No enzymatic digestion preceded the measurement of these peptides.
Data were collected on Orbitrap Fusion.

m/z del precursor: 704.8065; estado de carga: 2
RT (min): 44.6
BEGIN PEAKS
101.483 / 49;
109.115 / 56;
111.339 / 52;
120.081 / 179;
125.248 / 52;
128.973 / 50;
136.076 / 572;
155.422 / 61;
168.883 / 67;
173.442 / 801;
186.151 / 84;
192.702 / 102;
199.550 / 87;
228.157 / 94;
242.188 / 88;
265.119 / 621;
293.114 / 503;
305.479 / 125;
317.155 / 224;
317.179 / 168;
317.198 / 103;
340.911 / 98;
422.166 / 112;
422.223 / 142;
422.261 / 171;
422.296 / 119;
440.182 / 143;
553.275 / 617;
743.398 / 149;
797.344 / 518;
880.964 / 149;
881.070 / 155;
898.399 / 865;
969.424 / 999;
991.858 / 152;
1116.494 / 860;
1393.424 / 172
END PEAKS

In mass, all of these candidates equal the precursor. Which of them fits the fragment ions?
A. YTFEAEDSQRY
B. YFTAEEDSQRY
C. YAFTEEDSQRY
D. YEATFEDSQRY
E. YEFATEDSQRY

It's E: YEFATEDSQRY. The number of matched b and y ions is 3 for A, 2 for B, 2 for C, 4 for D and 7 for E.

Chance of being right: 0.99
Fragment matches:
mz,ion
553.275,y4+
797.344,y6+ +ED
898.399,y7+ +T
969.424,y8+ +A
1116.494,y9+ +F
293.114,b2+ +YE
440.182,b3+ +F
265.119,a2+
120.081,imm. F
136.076,imm. Y